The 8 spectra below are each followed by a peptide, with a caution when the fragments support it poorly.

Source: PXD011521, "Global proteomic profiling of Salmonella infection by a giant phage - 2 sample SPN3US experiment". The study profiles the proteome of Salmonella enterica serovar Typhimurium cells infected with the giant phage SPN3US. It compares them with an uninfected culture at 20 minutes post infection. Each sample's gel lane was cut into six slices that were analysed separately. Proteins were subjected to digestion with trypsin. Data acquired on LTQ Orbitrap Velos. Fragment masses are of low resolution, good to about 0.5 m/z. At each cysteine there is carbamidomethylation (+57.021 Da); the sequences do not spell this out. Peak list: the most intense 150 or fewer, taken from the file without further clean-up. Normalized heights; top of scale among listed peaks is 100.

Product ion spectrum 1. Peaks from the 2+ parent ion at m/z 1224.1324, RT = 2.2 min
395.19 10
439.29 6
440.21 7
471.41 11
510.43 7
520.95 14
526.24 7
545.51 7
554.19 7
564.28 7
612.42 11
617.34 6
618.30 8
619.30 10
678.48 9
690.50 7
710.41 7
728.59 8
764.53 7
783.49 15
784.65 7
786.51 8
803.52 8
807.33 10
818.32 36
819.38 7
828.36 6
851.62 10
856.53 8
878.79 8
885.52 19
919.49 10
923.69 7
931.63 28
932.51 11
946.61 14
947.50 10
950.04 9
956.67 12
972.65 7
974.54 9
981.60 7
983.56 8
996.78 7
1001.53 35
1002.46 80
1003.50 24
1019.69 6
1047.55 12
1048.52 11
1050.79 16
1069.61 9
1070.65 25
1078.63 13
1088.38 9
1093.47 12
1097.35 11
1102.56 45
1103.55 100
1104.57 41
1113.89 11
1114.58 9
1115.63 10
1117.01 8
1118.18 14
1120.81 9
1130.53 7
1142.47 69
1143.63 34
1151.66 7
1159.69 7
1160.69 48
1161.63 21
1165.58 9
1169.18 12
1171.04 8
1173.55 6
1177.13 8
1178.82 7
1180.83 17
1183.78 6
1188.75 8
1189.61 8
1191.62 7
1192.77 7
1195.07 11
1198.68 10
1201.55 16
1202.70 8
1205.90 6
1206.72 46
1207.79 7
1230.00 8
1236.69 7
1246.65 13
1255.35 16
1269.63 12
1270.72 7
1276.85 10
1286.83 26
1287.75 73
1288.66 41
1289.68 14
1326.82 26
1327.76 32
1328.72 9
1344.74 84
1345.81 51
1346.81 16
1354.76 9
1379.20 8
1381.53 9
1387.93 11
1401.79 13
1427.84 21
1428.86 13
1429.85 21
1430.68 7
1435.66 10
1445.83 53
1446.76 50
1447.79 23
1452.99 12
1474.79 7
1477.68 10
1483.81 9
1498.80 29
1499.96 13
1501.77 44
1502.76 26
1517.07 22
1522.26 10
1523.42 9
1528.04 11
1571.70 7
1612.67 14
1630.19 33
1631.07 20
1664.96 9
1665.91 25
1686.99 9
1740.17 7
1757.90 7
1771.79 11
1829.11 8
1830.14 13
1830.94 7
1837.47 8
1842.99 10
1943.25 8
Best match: GALVDDIVYTIALTAIQ[Deamidated]ASQQQQ
Confidence: 30%
Other possibilities: GALVDDIVYTIALTAIQASQ[Deamidated]QQQ 20%; GALVDDIVYTIALTAIQASQQ[Deamidated]QQ 15%; GALVDDIVYTIALTAIQASQQQQ[Deamidated] 10%
Peak annotations (best match):
  1103.55 y10
  1344.74 b13
  1002.46 y9
  1287.75 y12
  1445.83 b14
  1345.81 b13 M+1
  1446.76 b14 M+1
  1160.69 b11
  1501.77 y14
  1104.57 y10 M+1
  1288.66 y12 M+1
  818.32 y7
  1498.80 b15-H2O
  1502.76 y14 M+1
  1326.82 b13-H2O
  1003.50 y9 M+1
  1161.63 b11 M+1
  1427.84 b14-H2O
  783.49 b8
  946.61 b9
  1830.14 b18
  1428.86 b14-H2O M+1
  1499.96 b15-H2O M+1
  1269.63 y12-H2O
  1047.55 b10
  947.50 b9 M+1
  1483.81 y14-H2O
  1664.96 y15
  618.30 y5
  819.38 y7 M+1
  784.65 b8 M+1
  1830.94 b18 M+1
  1019.69 a10

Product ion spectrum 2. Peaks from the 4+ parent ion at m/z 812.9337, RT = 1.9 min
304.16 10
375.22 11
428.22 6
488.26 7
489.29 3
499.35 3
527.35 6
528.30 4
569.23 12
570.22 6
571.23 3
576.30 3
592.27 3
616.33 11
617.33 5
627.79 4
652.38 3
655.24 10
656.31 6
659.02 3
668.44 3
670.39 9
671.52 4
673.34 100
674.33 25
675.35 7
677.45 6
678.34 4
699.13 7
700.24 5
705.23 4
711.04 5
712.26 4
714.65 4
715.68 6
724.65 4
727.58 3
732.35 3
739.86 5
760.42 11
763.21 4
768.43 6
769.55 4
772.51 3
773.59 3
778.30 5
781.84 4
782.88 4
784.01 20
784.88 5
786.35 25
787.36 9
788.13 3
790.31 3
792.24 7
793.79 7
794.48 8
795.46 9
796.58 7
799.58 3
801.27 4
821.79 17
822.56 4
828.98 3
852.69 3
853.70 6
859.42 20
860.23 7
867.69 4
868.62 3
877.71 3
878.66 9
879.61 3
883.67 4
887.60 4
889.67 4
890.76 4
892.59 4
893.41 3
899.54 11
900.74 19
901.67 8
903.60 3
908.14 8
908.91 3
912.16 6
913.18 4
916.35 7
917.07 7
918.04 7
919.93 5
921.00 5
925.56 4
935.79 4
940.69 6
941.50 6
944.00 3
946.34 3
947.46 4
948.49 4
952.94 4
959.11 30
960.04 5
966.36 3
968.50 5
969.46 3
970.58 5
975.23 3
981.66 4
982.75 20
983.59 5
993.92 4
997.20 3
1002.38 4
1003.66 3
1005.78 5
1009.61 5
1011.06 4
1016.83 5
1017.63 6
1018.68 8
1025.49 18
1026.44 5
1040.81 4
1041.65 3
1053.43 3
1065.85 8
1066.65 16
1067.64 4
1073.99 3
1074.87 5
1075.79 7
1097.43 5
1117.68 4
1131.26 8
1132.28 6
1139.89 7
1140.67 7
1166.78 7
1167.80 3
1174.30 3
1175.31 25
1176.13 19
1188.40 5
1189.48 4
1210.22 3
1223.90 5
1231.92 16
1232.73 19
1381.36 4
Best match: SLNLVSEQLLAANGLN[Deamidated]HQDLFAILGQLAER
Confidence: 35%
Other possibilities: SLNLVSEQLLAANGLNHQ[Deamidated]DLFAILGQLAER 25%; SLNLVSEQLLAAN[Deamidated]GLNHQDLFAILGQLAER 15%
Peak annotations (best match):
  673.34 y6
  959.11 b27^3+
  674.33 y6 M+1
  786.35 y7
  1066.65 b20^2+
  899.54 y8
  375.22 y3
  616.33 y5
  304.16 y2
  787.36 y7 M+1
  488.26 y4
  428.22 b4
  527.35 b5
  617.33 y5 M+1
  970.58 y9
  1117.68 y10

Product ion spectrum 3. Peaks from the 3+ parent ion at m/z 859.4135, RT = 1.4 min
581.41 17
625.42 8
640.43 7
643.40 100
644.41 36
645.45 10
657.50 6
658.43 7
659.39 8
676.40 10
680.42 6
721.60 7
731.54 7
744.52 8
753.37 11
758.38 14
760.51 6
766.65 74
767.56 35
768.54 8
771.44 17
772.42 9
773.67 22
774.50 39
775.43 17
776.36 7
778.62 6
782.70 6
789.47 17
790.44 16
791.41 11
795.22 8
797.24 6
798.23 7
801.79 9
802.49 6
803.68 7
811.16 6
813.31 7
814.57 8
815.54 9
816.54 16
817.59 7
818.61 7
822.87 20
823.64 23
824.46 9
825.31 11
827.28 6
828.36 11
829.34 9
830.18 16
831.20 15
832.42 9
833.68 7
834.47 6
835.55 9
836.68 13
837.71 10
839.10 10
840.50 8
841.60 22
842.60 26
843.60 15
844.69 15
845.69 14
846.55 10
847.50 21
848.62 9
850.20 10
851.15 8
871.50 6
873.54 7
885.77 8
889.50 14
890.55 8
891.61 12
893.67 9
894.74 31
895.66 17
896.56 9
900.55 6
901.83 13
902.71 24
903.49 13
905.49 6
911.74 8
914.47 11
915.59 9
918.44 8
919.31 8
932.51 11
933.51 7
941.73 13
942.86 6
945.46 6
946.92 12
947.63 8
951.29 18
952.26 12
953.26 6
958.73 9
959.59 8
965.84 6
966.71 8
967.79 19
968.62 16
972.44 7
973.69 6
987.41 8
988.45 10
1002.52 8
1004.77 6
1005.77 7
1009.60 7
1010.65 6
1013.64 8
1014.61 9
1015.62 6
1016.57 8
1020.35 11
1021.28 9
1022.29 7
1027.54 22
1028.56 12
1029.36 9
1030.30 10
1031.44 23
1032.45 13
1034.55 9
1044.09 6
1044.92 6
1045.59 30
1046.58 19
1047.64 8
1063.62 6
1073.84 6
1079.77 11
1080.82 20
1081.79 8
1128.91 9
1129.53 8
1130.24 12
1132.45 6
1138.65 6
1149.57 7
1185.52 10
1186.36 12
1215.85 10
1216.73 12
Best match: TTDVTGTIE[Methyl]LPEGVEM[Oxidation]VMPGDNIK
Confidence: 35%
Peak annotations:
  643.40 y6
  766.65 y14^2+
  774.50 y7
  644.41 y6 M+1
  894.74 y16^2+
  1045.59 b10
  1080.82 y20^2+
  1046.58 b10 M+1
  951.29 y17^2+
  789.47 b8
  775.43 y7 M+1
  1130.24 y21^2+
  932.51 b9
  676.40 b7
  1215.85 b23^2+
  1030.30 y19^2+
  1149.57 y10
  873.54 y8
  933.51 b9 M+1

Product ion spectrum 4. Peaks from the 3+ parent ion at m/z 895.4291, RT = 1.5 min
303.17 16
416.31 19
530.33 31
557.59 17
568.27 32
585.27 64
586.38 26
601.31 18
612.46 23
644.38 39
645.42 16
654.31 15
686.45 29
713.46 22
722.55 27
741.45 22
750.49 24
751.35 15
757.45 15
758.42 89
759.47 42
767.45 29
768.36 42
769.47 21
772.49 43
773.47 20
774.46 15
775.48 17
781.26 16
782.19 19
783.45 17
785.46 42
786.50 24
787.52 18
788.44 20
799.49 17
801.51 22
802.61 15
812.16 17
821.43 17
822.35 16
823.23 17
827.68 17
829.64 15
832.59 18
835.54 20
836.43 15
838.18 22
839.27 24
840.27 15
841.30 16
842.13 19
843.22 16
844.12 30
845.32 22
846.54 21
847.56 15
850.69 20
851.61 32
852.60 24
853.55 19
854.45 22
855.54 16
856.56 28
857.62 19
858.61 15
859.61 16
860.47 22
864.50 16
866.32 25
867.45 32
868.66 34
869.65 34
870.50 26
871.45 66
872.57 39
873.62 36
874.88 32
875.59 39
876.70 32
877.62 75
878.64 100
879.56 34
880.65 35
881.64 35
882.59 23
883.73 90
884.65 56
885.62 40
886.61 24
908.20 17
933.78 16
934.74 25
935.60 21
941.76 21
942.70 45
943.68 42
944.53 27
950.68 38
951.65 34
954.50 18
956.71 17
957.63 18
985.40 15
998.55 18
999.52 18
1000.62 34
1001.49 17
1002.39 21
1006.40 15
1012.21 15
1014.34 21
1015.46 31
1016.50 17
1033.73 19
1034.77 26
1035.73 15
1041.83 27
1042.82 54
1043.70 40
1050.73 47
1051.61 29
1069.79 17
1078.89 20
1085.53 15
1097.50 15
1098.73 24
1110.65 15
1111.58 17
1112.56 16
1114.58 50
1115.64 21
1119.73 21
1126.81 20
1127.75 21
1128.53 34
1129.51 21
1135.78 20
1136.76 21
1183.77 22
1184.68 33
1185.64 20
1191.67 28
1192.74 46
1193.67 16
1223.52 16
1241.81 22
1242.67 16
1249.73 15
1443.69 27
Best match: NANDGISIAQT[Formyl]AEGSLNEINNNLQR
Confidence: 80%
Peak annotations:
  758.42 y6
  871.45 y7
  585.27 b6
  1114.58 y9
  1050.73 y19^2+
  759.47 y6 M+1
  785.46 b8
  872.57 y7 M+1
  644.38 y5
  950.68 y17^2+
  1000.62 y8
  568.27 b6-NH3
  530.33 y4
  1191.67 b23^2+
  586.38 b6 M+1
  854.45 y7-NH3
  1115.64 y9 M+1
  1135.78 y21^2+
  416.31 y3
  1001.49 y8 M+1
  303.17 y2
  645.42 y5 M+1
  654.31 b7-H2O

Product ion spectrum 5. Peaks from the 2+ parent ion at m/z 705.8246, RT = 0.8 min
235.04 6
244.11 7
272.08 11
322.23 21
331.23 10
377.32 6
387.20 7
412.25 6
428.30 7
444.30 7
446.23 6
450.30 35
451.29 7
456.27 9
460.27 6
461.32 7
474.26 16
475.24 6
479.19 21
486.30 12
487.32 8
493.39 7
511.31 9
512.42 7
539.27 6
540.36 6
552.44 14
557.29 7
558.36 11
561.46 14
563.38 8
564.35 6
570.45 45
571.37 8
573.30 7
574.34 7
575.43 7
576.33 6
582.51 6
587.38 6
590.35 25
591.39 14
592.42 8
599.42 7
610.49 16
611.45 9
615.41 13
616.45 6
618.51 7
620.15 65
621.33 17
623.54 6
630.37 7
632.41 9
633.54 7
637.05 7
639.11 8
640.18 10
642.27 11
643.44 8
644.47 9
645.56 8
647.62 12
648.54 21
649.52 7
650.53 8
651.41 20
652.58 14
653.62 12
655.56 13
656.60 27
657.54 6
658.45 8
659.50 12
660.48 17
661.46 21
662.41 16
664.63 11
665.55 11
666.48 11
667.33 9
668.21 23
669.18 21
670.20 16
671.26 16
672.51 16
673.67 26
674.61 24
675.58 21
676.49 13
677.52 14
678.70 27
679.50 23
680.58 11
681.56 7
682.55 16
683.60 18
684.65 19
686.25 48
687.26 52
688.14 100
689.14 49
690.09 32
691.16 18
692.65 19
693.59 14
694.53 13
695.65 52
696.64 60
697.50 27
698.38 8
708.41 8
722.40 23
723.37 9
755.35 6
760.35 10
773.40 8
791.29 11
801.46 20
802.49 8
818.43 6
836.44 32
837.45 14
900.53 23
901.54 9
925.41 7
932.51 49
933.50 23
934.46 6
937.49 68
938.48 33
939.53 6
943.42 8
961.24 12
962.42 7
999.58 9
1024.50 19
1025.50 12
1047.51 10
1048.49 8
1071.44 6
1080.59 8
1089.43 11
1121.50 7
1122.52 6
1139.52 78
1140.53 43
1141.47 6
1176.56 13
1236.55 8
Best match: DGVN[Deamidated]STESGLQFR
Confidence: 98%
Peak annotations:
  1139.52 y10
  937.49 y8
  620.15 y11^2+
  696.64 precursor-H2O^2+
  687.26 b7-NH3
  686.25 b7-H2O
  570.45 y10^2+
  1140.53 y10 M+1
  450.30 y3
  938.48 y8 M+1
  836.44 y7
  648.54 y12^2+
  322.23 y2
  1024.50 y9
  474.26 b5
  837.45 y7 M+1
  1025.50 y9 M+1
  272.08 b3
  1089.43 b11
  791.29 b8
  456.27 b5-H2O
  563.38 y4
  943.42 b10-H2O
  1236.55 b12
  451.29 y3 M+1
  1121.50 y10-H2O
  557.29 b6-H2O
  387.20 b4
  244.11 a3
  446.23 a5
  1071.44 b11-H2O
  818.43 y7-H2O
  475.24 b5 M+1

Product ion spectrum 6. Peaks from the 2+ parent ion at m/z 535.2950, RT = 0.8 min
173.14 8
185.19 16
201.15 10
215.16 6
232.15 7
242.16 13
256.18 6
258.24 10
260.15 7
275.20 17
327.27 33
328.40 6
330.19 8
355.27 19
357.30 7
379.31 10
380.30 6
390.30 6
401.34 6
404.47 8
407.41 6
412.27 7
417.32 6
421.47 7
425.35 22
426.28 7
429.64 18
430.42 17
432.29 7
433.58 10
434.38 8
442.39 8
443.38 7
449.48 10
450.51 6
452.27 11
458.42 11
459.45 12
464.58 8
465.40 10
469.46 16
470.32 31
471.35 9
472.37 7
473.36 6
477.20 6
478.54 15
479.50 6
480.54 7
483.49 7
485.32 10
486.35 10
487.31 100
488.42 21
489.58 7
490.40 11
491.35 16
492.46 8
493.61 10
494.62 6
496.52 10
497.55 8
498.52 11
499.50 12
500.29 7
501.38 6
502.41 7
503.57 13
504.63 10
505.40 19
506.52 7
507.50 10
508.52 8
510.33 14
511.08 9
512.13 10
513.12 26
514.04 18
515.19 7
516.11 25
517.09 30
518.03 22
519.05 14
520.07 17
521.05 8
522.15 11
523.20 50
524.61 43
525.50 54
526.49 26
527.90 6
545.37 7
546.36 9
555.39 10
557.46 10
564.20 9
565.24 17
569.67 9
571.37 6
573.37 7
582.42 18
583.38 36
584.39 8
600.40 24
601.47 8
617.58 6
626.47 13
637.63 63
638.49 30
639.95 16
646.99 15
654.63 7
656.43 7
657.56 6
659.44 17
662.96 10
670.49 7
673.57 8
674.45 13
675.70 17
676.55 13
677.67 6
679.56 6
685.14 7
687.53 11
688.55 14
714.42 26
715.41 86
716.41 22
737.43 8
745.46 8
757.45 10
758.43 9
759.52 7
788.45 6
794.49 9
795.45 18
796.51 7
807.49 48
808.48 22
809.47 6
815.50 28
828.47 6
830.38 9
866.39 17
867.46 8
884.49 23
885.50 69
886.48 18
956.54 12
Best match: IAGIN[Deamidated]IPDQK
Confidence: 95%
Peak annotations:
  487.31 y4
  715.41 y6
  885.50 y8
  583.38 b6
  327.27 a4
  470.32 b5
  600.40 y5
  716.41 y6 M+1
  488.42 y4 M+1
  355.27 b4
  795.45 b8
  582.42 y5-H2O
  886.48 y8 M+1
  275.20 y2
  185.19 b2
  242.16 b3
  956.54 y9
  452.27 b5-H2O
  258.24 y2-NH3
  471.35 b5 M+1
  584.39 b6 M+1
  601.47 y5 M+1
  796.51 b8 M+1
  828.47 y7
  390.30 y3

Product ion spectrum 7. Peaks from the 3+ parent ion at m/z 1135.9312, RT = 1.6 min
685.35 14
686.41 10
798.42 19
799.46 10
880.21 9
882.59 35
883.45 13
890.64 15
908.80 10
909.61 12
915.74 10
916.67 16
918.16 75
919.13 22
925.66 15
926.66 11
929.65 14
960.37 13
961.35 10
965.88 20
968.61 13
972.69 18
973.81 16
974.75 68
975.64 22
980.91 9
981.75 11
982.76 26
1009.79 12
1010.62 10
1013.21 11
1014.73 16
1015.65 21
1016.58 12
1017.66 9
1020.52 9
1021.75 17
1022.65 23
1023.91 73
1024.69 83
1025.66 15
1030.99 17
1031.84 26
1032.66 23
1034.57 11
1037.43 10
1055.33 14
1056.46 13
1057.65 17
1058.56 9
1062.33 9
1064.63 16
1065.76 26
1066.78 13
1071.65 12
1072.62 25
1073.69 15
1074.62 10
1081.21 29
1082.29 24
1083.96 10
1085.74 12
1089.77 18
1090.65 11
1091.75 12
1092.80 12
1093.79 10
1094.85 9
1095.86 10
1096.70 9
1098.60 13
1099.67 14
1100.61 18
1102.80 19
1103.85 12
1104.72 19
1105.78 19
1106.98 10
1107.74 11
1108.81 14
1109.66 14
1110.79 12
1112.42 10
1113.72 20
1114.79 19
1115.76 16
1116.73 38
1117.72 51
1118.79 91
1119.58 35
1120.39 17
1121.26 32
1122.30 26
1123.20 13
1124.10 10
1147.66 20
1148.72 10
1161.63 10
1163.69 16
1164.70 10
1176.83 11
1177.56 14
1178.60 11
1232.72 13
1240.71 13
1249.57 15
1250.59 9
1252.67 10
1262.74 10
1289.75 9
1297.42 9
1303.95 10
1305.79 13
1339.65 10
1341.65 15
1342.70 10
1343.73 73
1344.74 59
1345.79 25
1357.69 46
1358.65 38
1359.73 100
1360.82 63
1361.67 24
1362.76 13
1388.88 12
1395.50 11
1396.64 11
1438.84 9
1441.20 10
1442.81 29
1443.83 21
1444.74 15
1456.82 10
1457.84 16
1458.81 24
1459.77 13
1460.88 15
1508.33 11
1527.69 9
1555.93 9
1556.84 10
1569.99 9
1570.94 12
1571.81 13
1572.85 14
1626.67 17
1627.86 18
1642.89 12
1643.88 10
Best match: LIEEEALKENTQEVHAIVPVP[Oxidation]IASYLLNEK
Confidence: 25%
Peak annotations:
  1359.73 y12
  918.16 b16^2+
  1023.91 b18^2+
  974.75 b17^2+ or y26^3+
  1360.82 y12 M+1
  882.59 b15^2+
  1072.62 b19^2+
  1458.81 y13
  798.42 b7
  1627.86 b14 M+1
  1626.67 b14
  1163.69 y10
  890.64 y16^2+
  1572.85 y14 M+1
  685.35 b6
  1459.77 y13 M+1
  1571.81 y14
  1240.71 y22^2+
  1642.89 y15
  1262.74 y11
  1164.70 y10 M+1
  799.46 b7 M+1
  1643.88 y15 M+1
  1527.69 b13

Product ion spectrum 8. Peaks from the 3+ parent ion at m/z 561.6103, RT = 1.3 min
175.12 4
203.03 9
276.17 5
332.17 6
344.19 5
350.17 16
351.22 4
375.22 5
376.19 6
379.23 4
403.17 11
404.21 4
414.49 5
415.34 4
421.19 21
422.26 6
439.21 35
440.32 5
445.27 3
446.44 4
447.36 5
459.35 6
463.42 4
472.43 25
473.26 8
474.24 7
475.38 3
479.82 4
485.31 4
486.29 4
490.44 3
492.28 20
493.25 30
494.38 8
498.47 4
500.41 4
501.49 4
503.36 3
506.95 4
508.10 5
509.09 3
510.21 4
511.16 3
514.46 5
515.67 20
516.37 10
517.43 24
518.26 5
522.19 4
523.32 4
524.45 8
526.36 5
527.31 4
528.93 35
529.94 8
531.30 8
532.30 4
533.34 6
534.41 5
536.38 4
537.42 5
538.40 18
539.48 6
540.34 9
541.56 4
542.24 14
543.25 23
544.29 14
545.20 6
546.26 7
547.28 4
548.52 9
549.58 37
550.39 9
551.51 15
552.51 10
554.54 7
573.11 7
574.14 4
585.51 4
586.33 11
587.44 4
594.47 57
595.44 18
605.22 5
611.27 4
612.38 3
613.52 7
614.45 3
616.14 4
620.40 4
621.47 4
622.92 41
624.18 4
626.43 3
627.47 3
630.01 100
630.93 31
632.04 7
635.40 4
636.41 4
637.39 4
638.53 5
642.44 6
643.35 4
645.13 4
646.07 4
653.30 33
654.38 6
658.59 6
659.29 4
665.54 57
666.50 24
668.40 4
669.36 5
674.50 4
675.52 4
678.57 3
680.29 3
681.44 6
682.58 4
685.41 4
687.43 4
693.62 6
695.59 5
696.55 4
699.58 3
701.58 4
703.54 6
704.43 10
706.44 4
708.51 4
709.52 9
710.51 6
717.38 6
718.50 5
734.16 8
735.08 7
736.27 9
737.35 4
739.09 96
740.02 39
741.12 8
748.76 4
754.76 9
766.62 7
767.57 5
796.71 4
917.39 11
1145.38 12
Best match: [Acetyl]-LGYPITDDLDVYTR
Confidence: 35%
Peak annotations:
  622.92 b11^2+
  549.58 y9^2+
  439.21 y3
  653.30 y5
  421.19 y3-H2O
  515.67 b9^2+
  538.40 y4
  1145.38 b10
  917.39 b8
  586.33 b5
  704.43 b12^2+
  754.76 b13^2+
  736.27 y12^2+
  540.34 y9-H2O^2+
  539.48 y4 M+1
  376.19 b3
  276.17 y2
  440.32 y3 M+1
  175.12 y1
  687.43 b6
  587.44 b5 M+1